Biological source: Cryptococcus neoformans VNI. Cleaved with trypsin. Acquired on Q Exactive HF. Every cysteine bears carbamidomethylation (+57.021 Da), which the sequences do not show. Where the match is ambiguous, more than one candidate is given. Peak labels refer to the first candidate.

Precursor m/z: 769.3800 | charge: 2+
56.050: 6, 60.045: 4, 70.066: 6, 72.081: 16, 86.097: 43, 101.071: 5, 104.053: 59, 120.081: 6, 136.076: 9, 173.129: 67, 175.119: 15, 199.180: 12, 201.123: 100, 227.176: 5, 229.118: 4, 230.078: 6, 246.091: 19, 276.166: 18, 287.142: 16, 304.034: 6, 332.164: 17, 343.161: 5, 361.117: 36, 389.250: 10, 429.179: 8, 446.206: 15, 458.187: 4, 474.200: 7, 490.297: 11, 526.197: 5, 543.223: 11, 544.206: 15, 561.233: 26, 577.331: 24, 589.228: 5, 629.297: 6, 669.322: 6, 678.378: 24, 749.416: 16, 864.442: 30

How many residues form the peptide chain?
Length: 14 residues.

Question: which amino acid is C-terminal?
It is arginine (R).

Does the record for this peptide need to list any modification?
Modifications to report: none.

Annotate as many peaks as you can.
mz,ion
175.119,y1
276.166,y2
389.250,y3
490.297,y4
577.331,y5
678.378,y6
749.416,y7
864.442,y8
669.322,y12^2
201.123,b2
332.164,b3
446.206,b4
561.233,b5
429.179,b4-NH3
543.223,b5-H2O
544.206,b5-NH3
60.045,a1
173.129,a2
229.118,DI internal
230.078,ND internal
246.091,MN internal
343.161,NDI internal
361.117,MND internal
458.187,NDID internal
474.200,LMND internal
86.097,immonium L/I
104.053,immonium M

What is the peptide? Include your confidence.
SLMNDIDATSTLTR (secure, 99%)